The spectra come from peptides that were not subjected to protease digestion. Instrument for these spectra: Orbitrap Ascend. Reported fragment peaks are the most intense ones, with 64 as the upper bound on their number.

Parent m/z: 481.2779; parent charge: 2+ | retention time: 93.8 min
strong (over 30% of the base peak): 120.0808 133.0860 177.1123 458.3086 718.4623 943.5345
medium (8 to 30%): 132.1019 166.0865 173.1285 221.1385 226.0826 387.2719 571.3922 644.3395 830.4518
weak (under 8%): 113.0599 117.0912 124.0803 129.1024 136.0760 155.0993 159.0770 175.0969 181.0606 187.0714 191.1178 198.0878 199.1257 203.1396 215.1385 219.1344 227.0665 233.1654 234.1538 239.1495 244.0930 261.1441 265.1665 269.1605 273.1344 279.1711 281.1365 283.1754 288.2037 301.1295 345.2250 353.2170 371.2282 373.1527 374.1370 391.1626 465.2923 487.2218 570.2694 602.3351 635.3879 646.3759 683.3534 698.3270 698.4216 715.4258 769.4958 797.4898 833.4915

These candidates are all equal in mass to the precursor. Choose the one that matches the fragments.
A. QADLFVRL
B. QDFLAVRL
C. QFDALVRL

Which one? B, QDFLAVRL.

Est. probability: 99%
Fragment annotation: 120.0808 -> imm F, 132.1019 -> y1, 226.0826 -> b2-H2O, 227.0665 -> b2-NH3, 244.0930 -> b2, 288.2037 -> y2, 373.1527 -> b3-H2O, 374.1370 -> b3-NH3, 387.2719 -> y3, 391.1626 -> b3, 458.3086 -> y4, 487.2218 -> b4-NH3, 571.3922 -> y5, 718.4623 -> y6, 830.4518 -> b7, 833.4915 -> y7